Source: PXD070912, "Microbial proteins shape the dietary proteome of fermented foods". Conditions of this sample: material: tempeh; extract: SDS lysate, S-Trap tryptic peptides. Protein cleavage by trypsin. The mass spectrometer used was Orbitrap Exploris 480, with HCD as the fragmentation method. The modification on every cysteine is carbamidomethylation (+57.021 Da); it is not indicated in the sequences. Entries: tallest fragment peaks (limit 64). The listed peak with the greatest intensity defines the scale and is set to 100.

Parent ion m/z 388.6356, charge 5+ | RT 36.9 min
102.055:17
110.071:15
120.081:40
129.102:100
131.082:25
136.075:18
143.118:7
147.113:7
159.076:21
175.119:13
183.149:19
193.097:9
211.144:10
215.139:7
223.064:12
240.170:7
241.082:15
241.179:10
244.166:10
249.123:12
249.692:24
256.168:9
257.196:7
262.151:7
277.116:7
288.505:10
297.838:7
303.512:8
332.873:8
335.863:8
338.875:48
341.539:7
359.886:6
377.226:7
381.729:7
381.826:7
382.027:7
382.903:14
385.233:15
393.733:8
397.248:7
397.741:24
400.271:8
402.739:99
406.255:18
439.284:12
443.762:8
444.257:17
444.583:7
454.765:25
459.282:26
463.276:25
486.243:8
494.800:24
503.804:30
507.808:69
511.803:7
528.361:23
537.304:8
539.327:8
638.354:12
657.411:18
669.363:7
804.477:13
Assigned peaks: 147.113 [y1]; 244.166 [y2]; 400.271 [y3]; 528.361 [y4]; 804.477 [y6]; 402.739 [y6 2+]; 459.282 [y7 2+]; 507.808 [y8 2+]; 338.875 [y8 3+]; 257.196 [b2]; 129.102 [b2 2+]; 406.255 [b7 2+]; 463.276 [b8 2+]; 511.803 [b9 2+]; 341.539 [b9 3+]; 256.168 [y4-NH3 2+]; 393.733 [y6-H2O 2+]; 240.170 [b2-NH3]; 397.248 [b7-H2O 2+]; 397.741 [b7-NH3 2+]; 454.765 [b8-NH3 2+]; 385.233 [precursor-NH3 5+]; 183.149 [int. PL-CO]; 211.144 [int. PL]; 249.123 [int. FE-CO]; 277.116 [int. FE]; 102.055 [Imm-E]; 120.081 [Imm-F]
Possible peptides:
1. KKPEKVTNPLFEKRPK, probability 99%
PTMs: none | Molecular formula: C89H151N25O23 | Mass error: +0.1 ppm | Backbone bonds with an ion: 9 of 15